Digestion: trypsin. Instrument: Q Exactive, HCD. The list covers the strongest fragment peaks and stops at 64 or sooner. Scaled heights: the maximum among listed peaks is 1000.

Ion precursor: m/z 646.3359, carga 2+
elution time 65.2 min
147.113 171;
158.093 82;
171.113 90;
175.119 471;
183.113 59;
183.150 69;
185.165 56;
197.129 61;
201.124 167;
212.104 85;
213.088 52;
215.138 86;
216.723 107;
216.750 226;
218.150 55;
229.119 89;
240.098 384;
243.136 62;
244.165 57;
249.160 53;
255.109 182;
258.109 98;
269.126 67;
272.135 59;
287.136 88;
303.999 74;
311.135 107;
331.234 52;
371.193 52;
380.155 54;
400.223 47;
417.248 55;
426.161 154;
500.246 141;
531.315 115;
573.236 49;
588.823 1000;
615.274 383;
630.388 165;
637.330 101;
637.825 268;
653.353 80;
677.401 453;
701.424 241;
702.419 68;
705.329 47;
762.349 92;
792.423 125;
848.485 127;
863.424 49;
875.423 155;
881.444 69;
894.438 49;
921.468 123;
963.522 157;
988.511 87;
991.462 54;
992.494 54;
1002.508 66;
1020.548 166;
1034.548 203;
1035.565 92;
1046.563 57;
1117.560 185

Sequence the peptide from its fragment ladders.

With a charge of 2+, the precursor at m/z 646.3359 amounts to 1290.657 Da as a neutral molecule.

y ions in order from the C-terminus, measured from water plus a proton (19.018):
y1 175.119: +156.101 = R
y3 417.248: +242.129 = possibly E + L/I, or K + N (order not shown)
y5 677.401: +260.153 = possibly F + L/I (order not shown)
y6 792.423: +115.022 = D
y7 921.468: +129.045 = E
y8 1020.548: +99.080 = V
Remaining mass between the last y ion and MH+: 271.12 = possibly D + R (order not shown)

b series | from N-terminus | start H+ (1.007):
b2 272.135: +271.128 = possibly D + R (order not shown)
b4 500.246: +228.111 = possibly D + L/I, or E + V, or M + P (order not shown)
b5 615.274: +115.028 = D
b6 762.349: +147.075 = F
b7 875.423: +113.074 = L/I
b8 988.511: +113.088 = L/I
b9 1117.560: +129.049 = E
Subtract the last b ion from the whole peptide (MH+, less water): 156.09 = R

Combined: [271.128 Da]VEDFLLER. These steps give only the mass of each gap. Any L could be I.

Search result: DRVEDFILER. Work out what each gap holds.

The gap of 271.128 is DR, calculated 271.128.
Total: 1290.657 Da calculated, 1290.657 Da from the precursor.

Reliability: near certain
Matched peaks: 158.09: y1-NH3; 175.12: y1; 201.12: internal VE-CO; 215.14: internal LE-CO; 229.12: internal VE; 243.14: internal LE; 255.11: b2-NH3; 272.14: b2; 287.14: y2-NH3; 400.22: y3-NH3; 417.25: y3; 500.25: b4; 588.82: y9^2+; 615.27: b5; 637.33: precursor-H2O^2+; 637.83: precursor-NH3^2+; 677.40: y5; 762.35: b6; 792.42: y6; 875.42: b7; 921.47: y7; 988.51: b8; 1020.55: y8; 1117.56: b9